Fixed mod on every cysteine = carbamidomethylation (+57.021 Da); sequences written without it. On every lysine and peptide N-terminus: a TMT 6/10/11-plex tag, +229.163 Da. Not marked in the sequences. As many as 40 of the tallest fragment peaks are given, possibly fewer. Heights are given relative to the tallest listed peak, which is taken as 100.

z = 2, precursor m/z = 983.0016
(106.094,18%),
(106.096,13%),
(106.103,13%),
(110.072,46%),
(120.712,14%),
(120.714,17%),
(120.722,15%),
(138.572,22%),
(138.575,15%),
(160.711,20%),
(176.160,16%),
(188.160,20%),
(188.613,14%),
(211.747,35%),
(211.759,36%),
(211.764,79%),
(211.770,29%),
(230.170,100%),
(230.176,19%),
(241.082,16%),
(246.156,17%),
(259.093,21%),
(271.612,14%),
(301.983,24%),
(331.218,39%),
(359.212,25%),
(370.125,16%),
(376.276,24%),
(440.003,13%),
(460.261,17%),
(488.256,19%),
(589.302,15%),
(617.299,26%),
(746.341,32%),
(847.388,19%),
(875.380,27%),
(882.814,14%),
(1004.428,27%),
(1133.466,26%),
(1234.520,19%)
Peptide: EEEEEEETEIIK (prob. 0.99)
Calculated monoisotopic mass: 1963.9879 Da
Error: +0.4 ppm
Explained intensity: 42%
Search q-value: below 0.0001
Order not fixed by the main ion series: E9-I11
Fragment ions:
376.276  y1
359.212  b1
488.256  b2
617.299  b3
746.341  b4
875.380  b5
1004.428  b6
1133.466  b7
1234.520  b8
331.218  a1
460.261  a2
589.302  a3
847.388  a5
230.170  tag ion

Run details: Organism: Drosophila melanogaster. Sample details: material: whole embryos; time: 3-5 h after egg laying (post-MZT); extract: iPOND streptavidin pull-down of EdU-labelled nascent chromatin; multiplexed conditions: EdU pulse and thymidine chase replicates. The protease here was trypsin. Fragmentation was done with HCD.